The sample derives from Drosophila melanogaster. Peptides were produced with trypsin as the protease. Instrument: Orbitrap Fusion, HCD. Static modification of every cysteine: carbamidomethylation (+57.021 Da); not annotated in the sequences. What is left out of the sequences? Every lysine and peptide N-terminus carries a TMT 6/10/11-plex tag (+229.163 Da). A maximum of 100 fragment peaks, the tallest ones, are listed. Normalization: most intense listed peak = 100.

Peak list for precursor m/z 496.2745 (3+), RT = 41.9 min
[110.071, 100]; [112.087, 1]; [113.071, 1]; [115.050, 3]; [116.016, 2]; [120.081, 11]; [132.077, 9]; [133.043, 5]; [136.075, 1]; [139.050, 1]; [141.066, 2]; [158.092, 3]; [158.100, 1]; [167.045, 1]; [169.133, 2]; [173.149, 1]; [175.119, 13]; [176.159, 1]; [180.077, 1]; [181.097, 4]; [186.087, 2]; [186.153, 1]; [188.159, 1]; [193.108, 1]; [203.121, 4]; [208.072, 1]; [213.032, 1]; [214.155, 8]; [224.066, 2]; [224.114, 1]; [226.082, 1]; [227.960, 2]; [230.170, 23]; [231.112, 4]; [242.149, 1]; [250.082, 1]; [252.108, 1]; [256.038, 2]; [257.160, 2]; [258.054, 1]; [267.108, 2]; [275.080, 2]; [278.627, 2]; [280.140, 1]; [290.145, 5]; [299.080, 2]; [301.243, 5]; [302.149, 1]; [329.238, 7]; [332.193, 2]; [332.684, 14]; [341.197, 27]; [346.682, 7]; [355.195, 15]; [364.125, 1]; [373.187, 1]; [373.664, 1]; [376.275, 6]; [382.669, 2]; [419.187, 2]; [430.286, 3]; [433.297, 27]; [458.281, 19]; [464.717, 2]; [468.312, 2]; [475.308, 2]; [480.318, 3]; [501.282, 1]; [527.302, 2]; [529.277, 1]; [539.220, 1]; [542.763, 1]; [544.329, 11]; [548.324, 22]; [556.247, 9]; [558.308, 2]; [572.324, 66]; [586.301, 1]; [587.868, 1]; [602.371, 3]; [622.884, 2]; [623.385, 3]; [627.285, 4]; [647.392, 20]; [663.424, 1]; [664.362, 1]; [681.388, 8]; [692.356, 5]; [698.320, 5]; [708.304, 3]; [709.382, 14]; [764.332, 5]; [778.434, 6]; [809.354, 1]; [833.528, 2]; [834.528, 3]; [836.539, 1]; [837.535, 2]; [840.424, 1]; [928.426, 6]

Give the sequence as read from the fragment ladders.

The precursor ion (m/z 496.2745, charge 3+) has a neutral mass of 1485.802 Da.

y series from the C-terminal end, starting value H2O + H+ (19.018):
y1 376.275: +357.257 = K(+229.16)
y2 433.297: +57.022 = G
y3 548.324: +115.027 = D
y4 647.392: +99.068 = V
y5 778.434: +131.042 = M
Delta mass, final y ion to intact peptide (MH+): 708.37 = an unassigned stretch

The b series goes from the N-terminus, and its starting value is a proton (1.007):
b1 329.238: +328.231 = V with the terminal +229.16
b2 458.281: +129.043 = E
b3 572.324: +114.043 = N
b4 709.382: +137.058 = H
b5 840.424: +131.042 = M

VENHMVDGK, calculated mass 1485.802 Da, is the peptide that was matched.

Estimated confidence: 0.99
Matched peaks: y1 +K 376.275 | y2 +G 433.297 | y3 +D 548.324 | y4 +V 647.392 | y5 +M 778.434 | b1 +V 329.238 | b2 +E 458.281 | b3 +N 572.324 | b4 +H 709.382 | b4^2 355.195 | b5 +M 840.424 | b4-17 692.356 | b4-17^2 346.682 | a1 301.243 | a2 430.286 | a3 544.329 | a4 681.388 | internal-NH-28 224.114 | internal-NH 252.108 | imm H 110.071 | tag ion 230.170